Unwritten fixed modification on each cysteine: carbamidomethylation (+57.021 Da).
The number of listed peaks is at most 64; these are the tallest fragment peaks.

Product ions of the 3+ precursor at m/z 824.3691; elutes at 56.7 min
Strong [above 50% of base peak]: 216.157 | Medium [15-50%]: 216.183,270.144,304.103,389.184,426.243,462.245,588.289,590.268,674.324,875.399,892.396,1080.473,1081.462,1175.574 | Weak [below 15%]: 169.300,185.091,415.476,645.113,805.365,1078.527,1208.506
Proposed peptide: RNSMTPSTPYQQGMSMPDVMGR (90%)
PTMs: none | Elemental formula: C100H163N31O34S4 | Precursor error: -0.3 ppm | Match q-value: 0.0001 | From protein: AT-rich interaction domain 1B (ARID1B, A0A3Q1MXM3) | Protein positions: 1405-1426 | Neutral mass: 2470.085 Da
Peak assignments: 462.245 (y4); 590.268 (b5); 674.324 (y6); 805.365 (y7); 875.399 (b8); 892.396 (y8); 1208.506 (y11)

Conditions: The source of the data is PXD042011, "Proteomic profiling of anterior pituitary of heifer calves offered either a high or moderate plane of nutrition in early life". Species sampled: Bos taurus. Sample conditions: material: anterior pituitary; time: 21 weeks of age. Proteolysis was carried out with trypsin. Measured on Q Exactive HF (HCD).